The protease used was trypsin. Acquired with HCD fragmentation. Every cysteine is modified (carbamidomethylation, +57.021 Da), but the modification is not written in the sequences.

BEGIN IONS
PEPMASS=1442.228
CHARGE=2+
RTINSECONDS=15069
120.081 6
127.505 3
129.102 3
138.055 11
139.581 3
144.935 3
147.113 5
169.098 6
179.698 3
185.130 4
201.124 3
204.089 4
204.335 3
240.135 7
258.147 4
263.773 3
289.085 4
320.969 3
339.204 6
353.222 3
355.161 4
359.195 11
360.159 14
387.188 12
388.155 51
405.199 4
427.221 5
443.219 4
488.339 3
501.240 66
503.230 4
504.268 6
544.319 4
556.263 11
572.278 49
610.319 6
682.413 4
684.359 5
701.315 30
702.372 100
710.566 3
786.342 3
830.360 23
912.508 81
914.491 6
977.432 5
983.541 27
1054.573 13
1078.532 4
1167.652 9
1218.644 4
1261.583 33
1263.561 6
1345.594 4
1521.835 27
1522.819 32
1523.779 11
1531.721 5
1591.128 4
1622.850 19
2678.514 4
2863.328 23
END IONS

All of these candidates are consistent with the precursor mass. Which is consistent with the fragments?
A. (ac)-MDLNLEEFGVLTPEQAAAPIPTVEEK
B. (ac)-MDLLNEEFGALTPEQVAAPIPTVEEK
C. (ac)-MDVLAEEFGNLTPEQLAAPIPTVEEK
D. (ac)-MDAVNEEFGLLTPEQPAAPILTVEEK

C
In terms of matched b and y ions, the counts are 8 for A, 8 for B, 18 for C and 8 for D.

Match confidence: 0.99
What each peak is: 702.372: y6, 912.508: y8, 501.240: b4, 388.155: b3, 572.278: b5, 1261.583: b11, 701.315: b6, 1521.835: y14, 983.541: y9, 830.360: b7, 1622.850: y15, 360.159: a3, 1054.573: y10, 387.188: y3-H2O, 556.263: int PTVEE, 1167.652: y11, 240.135: int AAP, 120.081: Imm-F, 610.319: int PEQLAA, 504.268: y4, 169.098: int AP, 147.113: y1, 977.432: b8, 427.221: int PTVE, 684.359: y6-H2O, 289.085: b2, 258.147: y2-H2O, 1345.594: b12-NH3, 355.161: int PEQ, 185.130: int LA, 405.199: y3, 129.102: y1-H2O, 353.222: int LAAP, 201.124: int TV